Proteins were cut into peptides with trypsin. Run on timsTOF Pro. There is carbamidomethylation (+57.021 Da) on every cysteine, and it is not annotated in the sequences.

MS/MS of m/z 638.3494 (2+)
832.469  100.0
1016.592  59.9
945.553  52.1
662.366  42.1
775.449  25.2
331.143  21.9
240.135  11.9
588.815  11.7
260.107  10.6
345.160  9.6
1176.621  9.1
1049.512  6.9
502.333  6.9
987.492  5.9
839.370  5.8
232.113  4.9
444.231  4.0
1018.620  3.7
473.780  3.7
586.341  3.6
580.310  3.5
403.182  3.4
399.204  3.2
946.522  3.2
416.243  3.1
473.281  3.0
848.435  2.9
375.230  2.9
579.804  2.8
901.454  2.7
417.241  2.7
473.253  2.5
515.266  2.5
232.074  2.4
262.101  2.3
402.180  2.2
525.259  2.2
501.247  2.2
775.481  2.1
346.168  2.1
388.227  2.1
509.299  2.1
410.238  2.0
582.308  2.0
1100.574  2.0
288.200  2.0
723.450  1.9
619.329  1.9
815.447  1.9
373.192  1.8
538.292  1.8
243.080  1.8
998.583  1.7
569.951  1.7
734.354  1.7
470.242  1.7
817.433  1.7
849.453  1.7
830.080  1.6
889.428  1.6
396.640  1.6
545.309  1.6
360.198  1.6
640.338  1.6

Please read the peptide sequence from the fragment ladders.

Precursor: m/z 638.3494; charge: 2+; neutral mass: 1274.684 Da.

In the y series, reading runs from the C-terminus and begins at water plus a proton (19.018):
y2 288.200: +269.182 = a gap that fits L/I + R (order open)
y4 502.333: +214.133 = a gap that fits L/I + T (order open)
y5 662.366: +160.033 = C(+57.02)
y6 775.449: +113.083 = L/I
y7 832.469: +57.020 = G
y8 945.553: +113.084 = L/I
y9 1016.592: +71.039 = A
y10 1176.621: +160.029 = C(+57.02)
How far from the last y ion to MH+? 99.07 = V

b series, read from the N-terminus, beginning at a proton (1.007):
b2 260.107: +259.100 = a gap that fits C(+57.02) + V, or M + Q (order open)
b3 331.143: +71.036 = A
b4 444.231: +113.088 = L/I
b5 501.247: +57.016 = G

Reading, N- to C-terminus: VCALGLC{214.133}{269.182} (unresolved stretches are given as masses). Leu and Ile weigh the same, so both are written L.

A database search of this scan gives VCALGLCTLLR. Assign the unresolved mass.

Gap 214.133 -> TL (214.132)
Gap 269.182 -> LR (269.185)
Total: 1274.684 Da calculated, 1274.684 Da from the precursor.

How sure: 99%
Peak assignments:
| m/z | ion |
|---|---|
| 232.074 | internal-CA |
| 232.113 | a2 |
| 260.107 | b2 |
| 288.200 | y2 |
| 331.143 | b3 |
| 345.160 | internal-CAL |
| 388.227 | y6++ |
| 402.180 | internal-CALG |
| 444.231 | b4 |
| 473.253 | a5 |
| 473.281 | y8++ |
| 501.247 | b5 |
| 502.333 | y4 |
| 579.804 | y10-H2O++ |
| 580.310 | y10-H2O++ iso1 |
| 588.815 | y10++ |
| 662.366 | y5 |
| 775.449 | y6 |
| 815.447 | y7-NH3 |
| 832.469 | y7 |
| 945.553 | y8 |
| 998.583 | y9-H2O |
| 1016.592 | y9 |
| 1176.621 | y10 |